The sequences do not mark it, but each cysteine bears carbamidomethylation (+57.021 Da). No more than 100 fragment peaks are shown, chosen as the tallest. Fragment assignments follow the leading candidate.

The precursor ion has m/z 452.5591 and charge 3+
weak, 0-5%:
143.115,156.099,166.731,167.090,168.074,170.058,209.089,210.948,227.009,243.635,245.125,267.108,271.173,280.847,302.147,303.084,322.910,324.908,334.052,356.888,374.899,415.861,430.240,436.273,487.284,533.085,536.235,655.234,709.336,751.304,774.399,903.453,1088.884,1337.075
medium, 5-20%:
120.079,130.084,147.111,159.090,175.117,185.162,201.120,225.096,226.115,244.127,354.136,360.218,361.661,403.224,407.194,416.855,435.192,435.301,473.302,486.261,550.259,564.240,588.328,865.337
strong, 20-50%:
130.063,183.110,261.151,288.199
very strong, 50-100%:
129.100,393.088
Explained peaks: {"129.100": "y1-18", "130.084": "y1-17", "147.111": "y1", "159.090": "imm(W)", "201.120": "a2", "244.127": "y2-17", "261.151": "y2", "354.136": "int SHE", "360.218": "y3", "435.192": "b4-18", "473.302": "y4", "564.240": "b5-18", "588.328": "y5", "774.399": "y6", "865.337": "b7-18", "903.453": "y7"}
Call: EVSHEWDLVNK, almost certain, 99%
Molecular formula: C60H90N16O20 | Precursor mass error: +2.8 ppm | Bond coverage: 7 of 10 | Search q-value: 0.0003 | Measured neutral mass: 1354.655 Da | Stretches of unproven order: E1-H4

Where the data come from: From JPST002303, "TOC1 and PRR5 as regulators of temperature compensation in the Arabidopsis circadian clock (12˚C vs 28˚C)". Biological source: Arabidopsis thaliana. Digested with trypsin. Fragmentation was carried out by HCD, with Orbitrap Exploris 480 as the instrument.